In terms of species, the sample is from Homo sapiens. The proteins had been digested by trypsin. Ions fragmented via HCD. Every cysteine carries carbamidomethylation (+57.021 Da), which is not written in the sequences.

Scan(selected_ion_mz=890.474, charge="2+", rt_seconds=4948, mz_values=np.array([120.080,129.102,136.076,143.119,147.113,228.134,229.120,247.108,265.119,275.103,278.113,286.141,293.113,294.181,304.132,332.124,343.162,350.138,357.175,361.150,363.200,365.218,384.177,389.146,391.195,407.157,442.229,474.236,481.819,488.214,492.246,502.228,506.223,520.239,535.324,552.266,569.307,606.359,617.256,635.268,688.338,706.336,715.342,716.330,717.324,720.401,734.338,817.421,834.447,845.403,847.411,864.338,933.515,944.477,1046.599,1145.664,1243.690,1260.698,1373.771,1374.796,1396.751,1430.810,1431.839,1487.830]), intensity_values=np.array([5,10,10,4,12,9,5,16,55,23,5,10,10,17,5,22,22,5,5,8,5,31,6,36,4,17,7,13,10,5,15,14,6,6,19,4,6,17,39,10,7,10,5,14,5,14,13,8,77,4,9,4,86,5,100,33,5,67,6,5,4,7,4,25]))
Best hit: EYGGLDVLVNNAGIAFK
Probability: 0.80
Not ruled out: EYGGLN[+0.9840]VLVNNAAVAFK (prob. 0.10)
The evidence is split between these peptides.
Precursor neutral mass: 1778.933 Da
Labelled peaks, taking the likeliest candidate:
120.080: F immonium
129.102: y(1)-H2O
136.076: Y immonium
147.113: y(1)
228.134: int. GGL
229.120: int. LD
265.119: a(2)
275.103: b(2)-H2O
278.113: int. YGG
286.141: int. GLD
293.113: b(2)
294.181: y(2)
332.124: b(3)-H2O
343.162: int. GGLD
350.138: b(3)
365.218: y(3)
389.146: b(4)-H2O
391.195: int. YGGL
407.157: b(4)
492.246: a(5)
502.228: b(5)-H2O
520.239: b(5)
535.324: y(5)
606.359: y(6)
617.256: b(6)-H2O
635.268: b(6)
706.336: a(7)
716.330: b(7)-H2O
720.401: y(7)
734.338: b(7)
817.421: y(8)-NH3
834.447: y(8)
847.411: b(8)
933.515: y(9)
1046.599: y(10)
1145.664: y(11)
1260.698: y(12)
1373.771: y(13)
1430.810: y(14)
1487.830: y(15)